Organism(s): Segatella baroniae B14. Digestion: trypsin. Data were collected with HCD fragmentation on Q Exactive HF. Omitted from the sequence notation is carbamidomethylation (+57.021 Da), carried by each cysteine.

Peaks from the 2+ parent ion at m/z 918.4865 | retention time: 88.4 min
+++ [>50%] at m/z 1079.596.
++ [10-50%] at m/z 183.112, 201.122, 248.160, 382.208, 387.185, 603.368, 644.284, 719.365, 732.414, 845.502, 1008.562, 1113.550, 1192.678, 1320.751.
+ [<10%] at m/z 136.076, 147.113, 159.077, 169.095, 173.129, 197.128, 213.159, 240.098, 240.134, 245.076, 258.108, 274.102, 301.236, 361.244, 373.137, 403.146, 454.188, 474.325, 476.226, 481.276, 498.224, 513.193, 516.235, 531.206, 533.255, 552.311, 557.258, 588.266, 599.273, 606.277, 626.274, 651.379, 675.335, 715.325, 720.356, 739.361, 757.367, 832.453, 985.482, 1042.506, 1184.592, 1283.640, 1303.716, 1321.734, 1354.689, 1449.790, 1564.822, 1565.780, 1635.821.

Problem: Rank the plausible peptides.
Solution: LSADEQIAYLEELITK - confident, 99%

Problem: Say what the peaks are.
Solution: y9 = 1079.596; y8 = 1008.562; y10 = 1192.678; y7 = 845.502; y6 = 732.414; y11 = 1320.751; b6 = 644.284; y2 = 248.160; b4 = 387.185; y5 = 603.368; b2-18 = 183.112; b2 = 201.122; Imm-Y = 136.076; b6-18 = 626.274; internal-DE = 245.076; internal-SAD = 274.102; internal-DEQ = 373.137; internal-EQ = 258.108; y4 = 474.325; b5 = 516.235; internal-SADE = 403.146; b5-18 = 498.224; b7 = 757.367; a2 = 173.129; y3 = 361.244; y14 = 1635.821; y12 = 1449.790; y11-17 = 1303.716; y13 = 1564.822; internal-EQ-18 = 240.098; b7-18 = 739.361; internal-SA = 159.077; y1 = 147.113